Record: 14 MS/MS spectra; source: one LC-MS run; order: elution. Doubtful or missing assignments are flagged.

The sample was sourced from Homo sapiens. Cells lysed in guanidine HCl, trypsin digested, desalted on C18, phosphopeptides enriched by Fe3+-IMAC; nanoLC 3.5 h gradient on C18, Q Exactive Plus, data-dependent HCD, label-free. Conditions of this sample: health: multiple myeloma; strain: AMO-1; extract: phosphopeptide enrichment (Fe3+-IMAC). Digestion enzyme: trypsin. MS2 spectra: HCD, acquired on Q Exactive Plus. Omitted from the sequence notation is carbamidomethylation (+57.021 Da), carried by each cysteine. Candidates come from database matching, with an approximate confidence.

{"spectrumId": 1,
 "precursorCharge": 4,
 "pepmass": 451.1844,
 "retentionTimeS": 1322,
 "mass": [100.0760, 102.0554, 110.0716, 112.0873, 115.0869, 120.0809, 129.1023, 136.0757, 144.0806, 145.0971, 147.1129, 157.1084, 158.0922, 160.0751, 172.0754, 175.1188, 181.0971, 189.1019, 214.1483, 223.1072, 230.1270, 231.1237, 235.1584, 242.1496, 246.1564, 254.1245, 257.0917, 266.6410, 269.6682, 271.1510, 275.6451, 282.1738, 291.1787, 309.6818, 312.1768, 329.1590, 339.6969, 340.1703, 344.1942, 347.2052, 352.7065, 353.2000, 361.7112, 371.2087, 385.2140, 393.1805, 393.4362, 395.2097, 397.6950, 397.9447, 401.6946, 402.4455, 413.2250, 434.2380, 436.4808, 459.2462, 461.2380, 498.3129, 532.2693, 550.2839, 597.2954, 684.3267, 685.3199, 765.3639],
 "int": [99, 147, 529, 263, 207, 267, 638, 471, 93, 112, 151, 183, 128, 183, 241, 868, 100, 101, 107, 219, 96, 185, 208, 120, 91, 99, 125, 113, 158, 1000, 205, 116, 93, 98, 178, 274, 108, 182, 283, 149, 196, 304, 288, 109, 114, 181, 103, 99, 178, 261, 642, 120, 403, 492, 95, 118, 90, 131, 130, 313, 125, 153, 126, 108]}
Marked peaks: 175.12 y1+ +R; 312.18 y2+ +H; 413.23 y3+ +T; 550.28 y4+ +H; 275.65 y4++; 339.70 y5++ +K; 461.24 y7++ +NE; 271.15 b2+ +RN; 157.11 y1-H2O+; 158.09 y1-NH3+; 532.27 y4-H2O+; 266.64 y4-H2O++; 254.12 b2-NH3+; 340.17 b3-H3PO4+; 102.06 immonium E; 110.07 immonium H; 112.09 immonium R-NH3; 120.08 immonium F
Call: RNS(ph)FS(ph)ENEKHTHR
Estimated probability: 0.99

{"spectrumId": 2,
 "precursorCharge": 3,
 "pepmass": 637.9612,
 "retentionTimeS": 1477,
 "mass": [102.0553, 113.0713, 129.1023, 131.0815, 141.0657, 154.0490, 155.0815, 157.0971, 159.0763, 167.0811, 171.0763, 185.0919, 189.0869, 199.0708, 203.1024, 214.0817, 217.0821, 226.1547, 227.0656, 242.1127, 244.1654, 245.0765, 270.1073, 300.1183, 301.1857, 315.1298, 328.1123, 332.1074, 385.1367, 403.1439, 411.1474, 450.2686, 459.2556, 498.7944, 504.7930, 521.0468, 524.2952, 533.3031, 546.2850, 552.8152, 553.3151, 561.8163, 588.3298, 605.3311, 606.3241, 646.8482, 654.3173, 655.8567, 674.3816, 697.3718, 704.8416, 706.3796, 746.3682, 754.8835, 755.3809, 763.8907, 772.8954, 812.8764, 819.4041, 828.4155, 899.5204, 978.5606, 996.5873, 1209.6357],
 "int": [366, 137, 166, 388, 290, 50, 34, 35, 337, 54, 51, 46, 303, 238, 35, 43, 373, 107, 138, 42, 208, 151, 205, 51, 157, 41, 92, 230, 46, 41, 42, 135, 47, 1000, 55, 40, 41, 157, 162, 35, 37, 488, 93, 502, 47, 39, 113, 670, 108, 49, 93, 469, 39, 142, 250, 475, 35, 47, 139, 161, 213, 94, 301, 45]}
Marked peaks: 244.17 y2+ +PK; 301.19 y3+ +G; 459.26 y5+ +SA; 546.29 y6+ +S; 674.38 y7+ +K; 899.52 y9+ +PK; 450.27 y9++; 996.59 y10+ +P; 498.79 y10++; 654.32 y13++ +SGS(ph); 704.84 y14++ +T; 755.38 y15++ +T; 812.88 y16++ +D; 159.08 b2+ +AS; 403.14 b4+ +ED; 129.10 y1-H2O+; 226.15 y2-H2O+; 978.56 y10-H2O+; 533.30 y11-H3PO4++; 561.82 y12-H3PO4++; 1209.64 y13-H3PO4+; 605.33 y13-H3PO4++; 655.86 y14-H3PO4++; 706.38 y15-H3PO4++; 746.37 y15-H2O++; 763.89 y16-H3PO4++; 828.42 y17-H3PO4++; 141.07 b2-H2O+; 270.11 b3-H2O+; 385.14 b4-H2O+; 131.08 a2+; 155.08 int. GP; 171.08 int. TS-H2O; 185.09 int. TT-H2O; 189.09 int. TS; 199.07 int. SE-H2O; 203.10 int. TT; 217.08 int. SE; 227.07 int. ED-H2O; 245.08 int. ED; 332.11 int. SED; 102.06 immonium E
Call: ASEDTTSGS(ph)PPKKSSAGPK
Estimated probability: 0.99

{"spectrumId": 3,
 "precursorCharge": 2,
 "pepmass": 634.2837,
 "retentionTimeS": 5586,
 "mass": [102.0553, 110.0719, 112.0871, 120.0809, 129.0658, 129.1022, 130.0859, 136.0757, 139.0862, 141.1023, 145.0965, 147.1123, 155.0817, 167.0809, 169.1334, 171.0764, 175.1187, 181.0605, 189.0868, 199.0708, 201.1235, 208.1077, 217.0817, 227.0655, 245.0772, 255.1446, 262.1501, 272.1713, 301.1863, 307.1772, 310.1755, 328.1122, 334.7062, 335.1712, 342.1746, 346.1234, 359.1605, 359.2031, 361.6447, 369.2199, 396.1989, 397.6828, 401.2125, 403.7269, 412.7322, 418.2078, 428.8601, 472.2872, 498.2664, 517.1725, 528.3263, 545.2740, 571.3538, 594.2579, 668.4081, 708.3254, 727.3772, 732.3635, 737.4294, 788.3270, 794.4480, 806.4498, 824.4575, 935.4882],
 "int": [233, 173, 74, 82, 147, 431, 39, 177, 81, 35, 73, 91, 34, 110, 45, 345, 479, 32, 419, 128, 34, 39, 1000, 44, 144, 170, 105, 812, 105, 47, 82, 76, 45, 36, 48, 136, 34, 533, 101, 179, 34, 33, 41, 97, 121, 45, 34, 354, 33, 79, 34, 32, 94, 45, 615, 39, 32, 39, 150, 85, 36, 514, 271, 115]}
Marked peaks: 175.12 y1+ +R; 272.17 y2+ +P; 359.20 y3+ +S; 472.29 y4+ +L; 571.35 y5+ +V; 668.41 y6+ +P; 334.71 y6++; 418.21 y7++ +S(ph); 217.08 b2+ +TD; 346.12 b3+ +E; 255.14 y2-NH3+; 342.17 y3-NH3+; 737.43 y7-H3PO4+; 369.22 y7-H3PO4++; 824.46 y8-H3PO4+; 412.73 y8-H3PO4++; 199.07 b2-H2O+; 328.11 b3-H2O+; 189.09 a2+; 201.12 int. LS; 227.07 int. DE-H2O; 245.08 int. DE; 102.06 immonium E; 112.09 immonium R-NH3
Call: TDESS(ph)PVLSPR
Estimated probability: 0.99

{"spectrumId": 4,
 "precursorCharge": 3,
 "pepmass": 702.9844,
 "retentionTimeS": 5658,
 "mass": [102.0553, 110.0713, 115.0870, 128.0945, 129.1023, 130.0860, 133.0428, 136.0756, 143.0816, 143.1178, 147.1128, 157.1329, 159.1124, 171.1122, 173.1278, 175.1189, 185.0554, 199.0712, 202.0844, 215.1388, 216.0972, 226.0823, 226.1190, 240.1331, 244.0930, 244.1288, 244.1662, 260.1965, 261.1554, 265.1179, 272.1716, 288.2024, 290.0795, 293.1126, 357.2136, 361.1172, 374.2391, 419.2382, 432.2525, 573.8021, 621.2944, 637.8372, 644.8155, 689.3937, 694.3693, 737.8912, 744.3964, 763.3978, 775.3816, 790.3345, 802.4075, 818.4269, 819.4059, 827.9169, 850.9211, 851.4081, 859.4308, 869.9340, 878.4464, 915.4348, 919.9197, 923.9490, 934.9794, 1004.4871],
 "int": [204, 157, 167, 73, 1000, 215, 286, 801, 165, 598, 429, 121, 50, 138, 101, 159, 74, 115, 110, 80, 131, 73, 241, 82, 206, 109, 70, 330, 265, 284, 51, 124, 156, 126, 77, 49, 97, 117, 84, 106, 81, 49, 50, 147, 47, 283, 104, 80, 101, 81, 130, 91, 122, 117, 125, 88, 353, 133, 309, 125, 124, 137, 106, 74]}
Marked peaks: 175.12 y1+ +R; 288.20 y2+ +I; 689.39 y6+; 818.43 y7+ +E; 1004.49 y9+ +DA; 621.29 b6-H3PO4+; 159.11 a2+; 102.06 immonium E; 110.07 immonium H
Call: SVEHVS(ph)PDTADAESGKEIR
Estimated probability: 0.70
Other possibilities: S(ph)VEHVSPDTADAESGKEIR (confidence 0.15); SVEHVSPDT(ph)ADAESGKEIR (confidence 0.05)
The doubt is over which residue is modified.

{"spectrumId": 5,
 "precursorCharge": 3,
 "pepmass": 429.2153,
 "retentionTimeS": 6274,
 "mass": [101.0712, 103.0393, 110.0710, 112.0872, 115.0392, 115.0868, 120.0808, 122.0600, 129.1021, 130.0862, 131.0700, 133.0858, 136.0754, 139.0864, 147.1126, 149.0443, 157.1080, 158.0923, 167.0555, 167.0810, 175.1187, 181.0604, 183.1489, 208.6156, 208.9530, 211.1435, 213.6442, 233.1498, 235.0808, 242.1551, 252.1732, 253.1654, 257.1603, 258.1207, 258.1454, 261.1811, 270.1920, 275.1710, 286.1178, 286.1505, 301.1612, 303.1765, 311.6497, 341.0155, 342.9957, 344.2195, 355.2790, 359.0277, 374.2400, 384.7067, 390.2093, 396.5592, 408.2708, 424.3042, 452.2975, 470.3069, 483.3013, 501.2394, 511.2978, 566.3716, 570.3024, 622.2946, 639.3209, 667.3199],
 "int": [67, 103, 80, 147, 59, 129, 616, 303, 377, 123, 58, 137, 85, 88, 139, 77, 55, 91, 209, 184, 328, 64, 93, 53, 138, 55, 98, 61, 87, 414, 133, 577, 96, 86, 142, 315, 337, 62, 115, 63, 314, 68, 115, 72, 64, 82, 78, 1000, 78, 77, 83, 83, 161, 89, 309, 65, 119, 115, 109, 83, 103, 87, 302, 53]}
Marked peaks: 147.11 y1+ +K; 275.17 y2+ +Q; 374.24 y3+ +V; 301.16 b3+ +GSR; 511.30 b5+ +PL; 129.10 y1-H2O+; 130.09 y1-NH3+; 257.16 y2-H2O+; 258.15 y2-NH3+; 483.30 a5+; 396.56 parent-H3PO4+++; 101.07 immonium Q; 112.09 immonium R-NH3; 120.08 immonium F
Call: GSRPLS(ph)SFVQK
Estimated probability: 0.55
Other possibilities: GSRPLSS(ph)FVQK (confidence 0.45)
The doubt is over which residue is modified.

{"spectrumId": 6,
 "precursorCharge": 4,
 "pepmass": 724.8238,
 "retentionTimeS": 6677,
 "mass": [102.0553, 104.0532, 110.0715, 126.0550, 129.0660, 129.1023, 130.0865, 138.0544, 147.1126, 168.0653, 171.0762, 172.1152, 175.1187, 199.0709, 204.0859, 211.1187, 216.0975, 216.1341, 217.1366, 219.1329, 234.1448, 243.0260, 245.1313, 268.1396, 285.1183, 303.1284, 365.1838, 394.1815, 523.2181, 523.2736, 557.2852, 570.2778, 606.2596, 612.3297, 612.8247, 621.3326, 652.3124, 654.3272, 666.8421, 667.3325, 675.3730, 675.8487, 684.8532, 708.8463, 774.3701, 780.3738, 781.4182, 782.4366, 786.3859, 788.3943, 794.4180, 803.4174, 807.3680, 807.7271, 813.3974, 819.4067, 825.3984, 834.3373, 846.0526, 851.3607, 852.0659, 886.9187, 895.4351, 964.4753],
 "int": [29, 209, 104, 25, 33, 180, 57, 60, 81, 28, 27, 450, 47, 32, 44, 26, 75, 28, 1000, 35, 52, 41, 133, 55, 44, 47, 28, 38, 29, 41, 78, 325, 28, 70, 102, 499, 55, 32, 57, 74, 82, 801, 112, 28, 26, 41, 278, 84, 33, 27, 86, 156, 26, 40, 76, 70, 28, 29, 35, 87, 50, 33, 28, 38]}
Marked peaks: 147.11 y1+ +K; 234.14 y2+ +S; 523.27 y5+ +TST; 621.33 y11++; 245.13 b2+ +MI; 129.10 y1-H2O+; 130.09 y1-NH3+; 216.13 y2-H2O+; 612.33 y11-H2O++; 612.82 y11-NH3++; 803.42 y15-H3PO4++; 886.92 y16-H3PO4++; 217.14 a2+; 285.12 int. TNS-H2O; 303.13 int. TNS; 104.05 immonium M; 110.07 immonium H
Call: MITNSLNHDS(ph)PPST(ph)PPRRPDTSTSK
Estimated probability: 0.60
Other possibilities: MITNSLNHDS(ph)PPS(ph)TPPRRPDTSTSK (confidence 0.25)
The doubt is over which residue is modified.

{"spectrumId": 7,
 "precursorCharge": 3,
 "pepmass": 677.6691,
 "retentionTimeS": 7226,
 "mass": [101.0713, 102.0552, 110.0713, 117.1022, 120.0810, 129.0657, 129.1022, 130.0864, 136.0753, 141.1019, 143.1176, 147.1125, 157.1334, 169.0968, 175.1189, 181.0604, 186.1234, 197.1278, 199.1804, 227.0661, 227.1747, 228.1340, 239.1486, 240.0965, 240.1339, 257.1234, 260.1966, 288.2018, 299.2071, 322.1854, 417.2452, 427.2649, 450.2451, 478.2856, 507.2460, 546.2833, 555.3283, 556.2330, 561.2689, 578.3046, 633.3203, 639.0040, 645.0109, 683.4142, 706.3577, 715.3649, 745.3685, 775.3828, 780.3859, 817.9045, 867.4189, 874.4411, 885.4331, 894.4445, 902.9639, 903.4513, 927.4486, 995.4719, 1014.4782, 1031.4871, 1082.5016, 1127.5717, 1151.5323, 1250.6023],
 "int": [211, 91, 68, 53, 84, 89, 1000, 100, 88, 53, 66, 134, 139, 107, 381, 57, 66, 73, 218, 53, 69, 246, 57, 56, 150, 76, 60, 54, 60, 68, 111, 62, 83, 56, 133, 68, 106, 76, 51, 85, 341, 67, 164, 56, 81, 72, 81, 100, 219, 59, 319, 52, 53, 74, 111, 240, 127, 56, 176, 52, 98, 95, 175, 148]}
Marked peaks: 175.12 y1+ +R; 417.25 y3+ +IE; 546.28 y4+ +E; 633.32 y5+ +S; 780.39 y6+ +F; 867.42 y7+ +S; 995.47 y8+ +Q; 1082.50 y9+ +S; 186.12 b2+ +KG; 299.21 b3+ +L; 427.26 b5+ +GA; 555.33 b6+ +Q; 683.41 b7+ +K; 1151.53 y10-H3PO4+; 1250.60 y11-H3PO4+; 817.90 y15-H3PO4++; 874.44 y16-H3PO4++; 902.96 y17-H3PO4++; 169.10 b2-NH3+; 141.10 b3-H2O++; 645.01 parent-H3PO4+++; 228.13 int. GLG; 257.12 int. GAQ; 101.07 immonium Q; 102.06 immonium E; 120.08 immonium F
Call: KGLGAQKVS(ph)SQSFSEIER
Estimated probability: 0.70
Other possibilities: KGLGAQKVSS(ph)QSFSEIER (confidence 0.25)
The doubt is over which residue is modified.

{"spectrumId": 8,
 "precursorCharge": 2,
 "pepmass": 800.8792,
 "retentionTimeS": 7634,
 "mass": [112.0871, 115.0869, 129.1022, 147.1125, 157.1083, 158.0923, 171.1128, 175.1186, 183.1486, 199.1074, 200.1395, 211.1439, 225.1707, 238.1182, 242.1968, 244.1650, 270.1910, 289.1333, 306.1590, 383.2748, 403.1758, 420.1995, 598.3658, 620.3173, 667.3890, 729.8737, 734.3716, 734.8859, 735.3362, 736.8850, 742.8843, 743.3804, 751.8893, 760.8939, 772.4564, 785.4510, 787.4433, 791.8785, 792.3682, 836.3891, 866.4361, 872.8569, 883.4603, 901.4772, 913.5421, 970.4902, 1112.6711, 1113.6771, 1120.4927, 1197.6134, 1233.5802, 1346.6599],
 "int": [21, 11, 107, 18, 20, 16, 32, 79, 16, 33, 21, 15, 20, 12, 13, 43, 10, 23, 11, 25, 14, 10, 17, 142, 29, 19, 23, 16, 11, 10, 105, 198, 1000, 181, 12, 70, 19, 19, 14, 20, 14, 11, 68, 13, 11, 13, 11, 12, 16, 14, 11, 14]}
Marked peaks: 175.12 y1+ +R; 306.16 y2+ +M; 420.20 y3+ +N; 620.32 y5+ +SL; 735.34 y6+ +D; 836.39 y7+ +T; 270.19 b2+ +RI; 383.27 b3+ +L; 598.37 b5+ +SQ; 157.11 y1-H2O+; 158.09 y1-NH3+; 289.13 y2-NH3+; 403.18 y3-NH3+; 1120.49 y10-H3PO4+; 1233.58 y11-H3PO4+; 1346.66 y12-H3PO4+; 667.39 b6-H3PO4+; 883.46 b8-H3PO4+; 970.49 b9-H3PO4+; 1197.61 b11-H3PO4+; 242.20 a2+; 751.89 parent-H3PO4++; 791.88 parent-H2O++; 792.37 parent-NH3++; 112.09 immonium R-NH3
Call: RILSQS(ph)TDSLNMR
Estimated probability: 0.95

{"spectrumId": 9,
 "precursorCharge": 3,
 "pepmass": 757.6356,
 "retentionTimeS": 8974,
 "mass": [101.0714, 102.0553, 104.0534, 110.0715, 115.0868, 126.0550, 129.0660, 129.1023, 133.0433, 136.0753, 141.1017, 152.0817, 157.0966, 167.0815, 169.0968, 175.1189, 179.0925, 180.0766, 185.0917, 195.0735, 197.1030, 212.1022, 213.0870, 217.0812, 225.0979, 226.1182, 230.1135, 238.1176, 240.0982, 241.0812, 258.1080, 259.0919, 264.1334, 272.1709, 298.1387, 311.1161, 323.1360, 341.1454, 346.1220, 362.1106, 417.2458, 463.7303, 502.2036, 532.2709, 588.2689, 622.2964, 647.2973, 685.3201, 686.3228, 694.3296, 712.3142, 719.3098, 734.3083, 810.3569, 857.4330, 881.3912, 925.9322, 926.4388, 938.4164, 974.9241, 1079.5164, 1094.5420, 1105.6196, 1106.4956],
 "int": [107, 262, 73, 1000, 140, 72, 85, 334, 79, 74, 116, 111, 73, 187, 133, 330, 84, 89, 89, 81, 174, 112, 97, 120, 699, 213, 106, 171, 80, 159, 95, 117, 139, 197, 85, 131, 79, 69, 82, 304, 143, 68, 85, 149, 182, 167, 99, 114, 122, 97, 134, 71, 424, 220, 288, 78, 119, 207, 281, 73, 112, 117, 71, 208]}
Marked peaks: 175.12 y1+ +R; 417.25 y3+ +IE; 532.27 y4+ +D; 647.30 y5+ +D; 857.43 y7+ +PI; 225.10 b2+ +HS; 463.73 y8-H3PO4++; 1094.54 y10-H3PO4+; 974.92 y17-H3PO4++; 197.10 a2+; 102.06 immonium E; 104.05 immonium M; 110.07 immonium H
Call: HSPSEDKMS(ph)PAS(ph)PIDDIER
Estimated probability: 0.85

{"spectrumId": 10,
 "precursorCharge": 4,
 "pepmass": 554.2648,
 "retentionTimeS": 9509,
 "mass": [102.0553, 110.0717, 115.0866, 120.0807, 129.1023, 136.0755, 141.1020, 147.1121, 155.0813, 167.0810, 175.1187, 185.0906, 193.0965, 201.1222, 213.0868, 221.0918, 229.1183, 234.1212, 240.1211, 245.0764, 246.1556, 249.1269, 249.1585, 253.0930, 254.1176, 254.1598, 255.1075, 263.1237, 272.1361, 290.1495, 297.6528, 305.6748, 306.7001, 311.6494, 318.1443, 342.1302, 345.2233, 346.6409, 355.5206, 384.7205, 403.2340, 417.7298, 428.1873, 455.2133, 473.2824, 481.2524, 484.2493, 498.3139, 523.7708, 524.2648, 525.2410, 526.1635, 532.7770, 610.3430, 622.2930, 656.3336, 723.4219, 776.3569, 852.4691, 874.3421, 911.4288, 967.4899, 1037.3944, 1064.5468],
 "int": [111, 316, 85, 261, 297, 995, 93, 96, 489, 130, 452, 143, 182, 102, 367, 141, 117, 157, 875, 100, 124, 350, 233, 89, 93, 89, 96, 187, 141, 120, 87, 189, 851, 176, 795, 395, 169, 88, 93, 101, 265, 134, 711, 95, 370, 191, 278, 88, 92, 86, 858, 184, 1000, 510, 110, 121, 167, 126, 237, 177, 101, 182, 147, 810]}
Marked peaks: 175.12 y1+ +R; 246.16 y2+ +A; 345.22 y3+ +V; 473.28 y4+ +Q; 610.34 y5+ +H; 305.67 y5++; 723.42 y6+ +L; 852.47 y7+ +E; 967.49 y8+ +D; 484.25 y8++; 1064.55 y9+ +P; 532.78 y9++; 355.52 y9+++; 272.14 b2+ +DR; 526.16 b4+ +SS(ph); 874.34 b8+; 1037.39 b9+ +Y; 417.73 y7-H2O++; 523.77 y9-H2O++; 524.26 y9-NH3++; 255.11 b2-NH3+; 428.19 b4-H3PO4+; 525.24 b5-H3PO4+; 263.12 b5-H3PO4++; 622.29 b6-H3PO4+; 311.65 b6-H3PO4++; 776.36 b8-H3PO4+; 155.08 int. PG; 185.09 int. PD-CO; 193.10 int. GY-CO; 213.09 int. PD; 221.09 int. GY; 245.08 int. DE; 318.14 int. PGY; 342.13 int. PDE; 455.21 int. IPDE; 102.06 immonium E; 110.07 immonium H; 136.08 immonium Y
Call: DRSS(ph)PPPGYIPDELHQVAR
Estimated probability: 0.65
Other possibilities: DRS(ph)SPPPGYIPDELHQVAR (confidence 0.30)
The doubt is over which residue is modified.

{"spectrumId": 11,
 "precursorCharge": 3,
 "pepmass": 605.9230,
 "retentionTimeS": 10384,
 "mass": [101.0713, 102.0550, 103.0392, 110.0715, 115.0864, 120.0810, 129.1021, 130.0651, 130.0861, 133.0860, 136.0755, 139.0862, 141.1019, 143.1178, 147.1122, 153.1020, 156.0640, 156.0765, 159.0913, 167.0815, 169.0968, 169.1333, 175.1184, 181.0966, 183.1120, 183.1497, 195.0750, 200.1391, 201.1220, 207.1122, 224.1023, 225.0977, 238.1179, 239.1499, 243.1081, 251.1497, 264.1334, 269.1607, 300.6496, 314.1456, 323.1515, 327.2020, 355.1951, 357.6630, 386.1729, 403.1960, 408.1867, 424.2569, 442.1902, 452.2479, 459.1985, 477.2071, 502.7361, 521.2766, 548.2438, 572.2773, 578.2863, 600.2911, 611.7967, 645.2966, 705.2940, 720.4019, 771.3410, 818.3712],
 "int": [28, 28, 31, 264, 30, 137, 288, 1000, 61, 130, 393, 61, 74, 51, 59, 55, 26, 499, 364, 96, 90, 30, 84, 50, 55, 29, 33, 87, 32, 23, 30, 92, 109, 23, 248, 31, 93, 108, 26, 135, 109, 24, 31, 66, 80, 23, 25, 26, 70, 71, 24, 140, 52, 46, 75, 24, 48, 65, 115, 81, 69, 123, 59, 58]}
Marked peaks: 156.08 y1+ +H; 243.11 y2+ +S; 314.15 y3+ +A; 477.21 y4+ +Y; 548.24 y5+ +A; 645.30 y6+ +P; 323.15 y6++; 200.14 b2+ +KA; 705.29 b7+; 818.37 b8+ +L; 502.74 b9++ +W; 225.10 y2-H2O+; 459.20 y4-H2O+; 357.66 y7-H3PO4++; 183.11 b2-NH3+; 269.16 b3-H3PO4+; 720.40 b8-H3PO4+; 141.10 int. PA-CO; 169.10 int. PA; 355.20 int. PSGL; 403.20 int. PAYA; 452.25 int. PPSGL; 110.07 immonium H; 136.08 immonium Y; 159.09 immonium W
Call: KAS(ph)PPSGLWS(ph)PAYASH
Estimated probability: 0.90
Other possibilities: KASPPS(ph)GLWS(ph)PAYASH (confidence 0.10)
The doubt is over which residue is modified.

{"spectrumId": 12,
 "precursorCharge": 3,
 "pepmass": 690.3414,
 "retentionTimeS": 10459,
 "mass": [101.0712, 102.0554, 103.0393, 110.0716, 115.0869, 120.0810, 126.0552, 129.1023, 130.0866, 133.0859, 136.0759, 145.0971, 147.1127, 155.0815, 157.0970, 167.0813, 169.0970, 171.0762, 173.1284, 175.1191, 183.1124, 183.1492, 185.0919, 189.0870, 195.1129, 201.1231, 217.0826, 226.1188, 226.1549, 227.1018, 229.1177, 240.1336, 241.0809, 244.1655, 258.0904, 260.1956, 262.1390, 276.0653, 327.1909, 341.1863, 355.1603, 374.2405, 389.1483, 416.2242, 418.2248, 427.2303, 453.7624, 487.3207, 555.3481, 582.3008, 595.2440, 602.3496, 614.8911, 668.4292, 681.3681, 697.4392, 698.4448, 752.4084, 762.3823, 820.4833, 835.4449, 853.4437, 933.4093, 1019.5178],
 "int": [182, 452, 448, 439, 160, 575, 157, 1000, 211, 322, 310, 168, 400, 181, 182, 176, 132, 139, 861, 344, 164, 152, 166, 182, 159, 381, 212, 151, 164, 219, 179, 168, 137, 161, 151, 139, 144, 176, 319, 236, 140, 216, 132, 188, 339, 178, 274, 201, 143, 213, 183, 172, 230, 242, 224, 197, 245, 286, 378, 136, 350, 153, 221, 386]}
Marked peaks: 147.11 y1+ +K; 260.20 y2+ +L; 374.24 y3+ +N; 487.32 y4+ +L; 244.17 y4++; 602.35 y5+ +D; 762.38 y6+ +C; 1019.52 y9+ +GSI; 189.09 b2+ +TS; 416.22 b4+ +RA; 129.10 y1-H2O+; 130.09 y1-NH3+; 171.08 b2-H2O+; 582.30 b6-H3PO4+; 681.37 b7-H3PO4+; 341.19 b7-H3PO4++; 752.41 b8-H3PO4+; 853.44 b9-H3PO4+; 933.41 b9-H2O+; 427.23 b9-H3PO4++; 389.15 int. ICD
Call: TSRAPS(ph)VATVGSICDLNLK
Estimated probability: 0.95

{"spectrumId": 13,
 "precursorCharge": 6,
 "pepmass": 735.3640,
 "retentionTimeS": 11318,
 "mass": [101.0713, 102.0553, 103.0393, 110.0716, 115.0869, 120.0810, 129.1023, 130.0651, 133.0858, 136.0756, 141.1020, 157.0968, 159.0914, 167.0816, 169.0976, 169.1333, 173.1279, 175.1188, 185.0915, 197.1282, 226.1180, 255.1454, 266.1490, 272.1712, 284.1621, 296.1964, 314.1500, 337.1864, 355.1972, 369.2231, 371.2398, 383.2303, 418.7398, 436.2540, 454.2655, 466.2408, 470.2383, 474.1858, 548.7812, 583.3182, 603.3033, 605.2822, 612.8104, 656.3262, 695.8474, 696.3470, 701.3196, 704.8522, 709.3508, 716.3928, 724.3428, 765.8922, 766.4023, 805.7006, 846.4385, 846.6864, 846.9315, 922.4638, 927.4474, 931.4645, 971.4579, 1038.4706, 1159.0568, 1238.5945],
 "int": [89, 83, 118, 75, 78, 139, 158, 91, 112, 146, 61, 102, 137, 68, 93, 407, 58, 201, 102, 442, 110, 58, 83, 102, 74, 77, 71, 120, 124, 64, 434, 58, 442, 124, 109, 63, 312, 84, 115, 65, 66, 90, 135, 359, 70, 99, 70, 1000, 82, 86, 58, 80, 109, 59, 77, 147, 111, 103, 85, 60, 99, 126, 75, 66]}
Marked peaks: 175.12 y1+ +R; 272.17 y2+ +P; 371.24 y3+ +V; 583.32 y5+ +PD; 418.74 y7++ +PR; 548.78 y9++ +ME; 612.81 y10++ +Q; 656.33 y11++ +S; 704.85 y12++ +P; 470.24 y12+++; 197.13 b2+ +VP; 296.20 b3+ +V; 383.23 b4+ +S; 454.27 b5+ +A; 927.45 b10+; 255.15 y2-NH3+; 695.85 y12-H2O++; 436.25 b5-H2O+; 169.13 a2+; 141.10 int. AP-CO; 157.10 int. PS-CO; 167.08 int. PS-H2O; 169.10 int. AP; 185.09 int. PS; 266.15 int. PVS-H2O; 284.16 int. PVS; 355.20 int. PVSA; 466.24 int. PRPD; 474.19 int. PSSSD; 101.07 immonium Q; 102.06 immonium E; 110.07 immonium H; 120.08 immonium F; 159.09 immonium W; 696.35 y12-H2O++ M+1
Call: VPVSAPSSSDPWTGRELTNRHS(ph)LPFSLPSQMEPRPDVPR
Estimated probability: 0.30
Other possibilities: VPVSAPSSSDPWT(ph)GRELTNRHSLPFSLPSQMEPRPDVPR (confidence 0.10); VPVSAPSSSDPWTGRELTNRHSLPFS(ph)LPSQMEPRPDVPR (confidence 0.10); VPVSAPSSSDPWTGRELT(ph)NRHSLPFSLPSQMEPRPDVPR (confidence 0.10)
The doubt is over which residue is modified.

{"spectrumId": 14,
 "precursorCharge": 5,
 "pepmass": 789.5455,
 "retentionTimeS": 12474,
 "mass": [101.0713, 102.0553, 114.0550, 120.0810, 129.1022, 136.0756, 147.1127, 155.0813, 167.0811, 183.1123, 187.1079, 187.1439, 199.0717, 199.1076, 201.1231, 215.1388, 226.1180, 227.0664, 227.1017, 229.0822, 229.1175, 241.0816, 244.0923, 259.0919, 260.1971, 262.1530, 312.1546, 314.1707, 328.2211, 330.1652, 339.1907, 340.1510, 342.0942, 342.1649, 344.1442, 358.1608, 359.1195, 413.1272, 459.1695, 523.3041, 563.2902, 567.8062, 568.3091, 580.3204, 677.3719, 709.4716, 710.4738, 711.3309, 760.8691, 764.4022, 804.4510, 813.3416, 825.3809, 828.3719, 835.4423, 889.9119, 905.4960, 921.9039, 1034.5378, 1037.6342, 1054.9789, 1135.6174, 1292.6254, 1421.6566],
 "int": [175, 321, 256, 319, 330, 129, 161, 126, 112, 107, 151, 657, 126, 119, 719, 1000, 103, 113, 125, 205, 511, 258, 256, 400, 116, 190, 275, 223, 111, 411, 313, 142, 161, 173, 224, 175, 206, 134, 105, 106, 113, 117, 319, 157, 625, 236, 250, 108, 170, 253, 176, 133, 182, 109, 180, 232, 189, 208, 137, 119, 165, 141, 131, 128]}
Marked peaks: 147.11 y1+ +K; 260.20 y2+ +L; 804.45 y7+; 905.50 y8+ +T; 1034.54 y9+ +E; 1292.63 y11+ +EE; 1421.66 y12+ +E; 711.33 y12++; 760.87 y13++ +V; 825.38 y14++ +E; 889.91 y15++ +E; 114.06 b1+ +(ac)-A; 229.08 b2+ +D; 342.16 b3+ +I; 828.37 b7+; 129.10 y1-H2O+; 813.34 b14-H3PO4++; 314.17 a3+; 101.07 immonium Q; 102.06 immonium E
Call: (ac)-ADIDNKEQS(ph)ELDQDLDDVEEVEEEETGEETKLK
Estimated probability: 0.90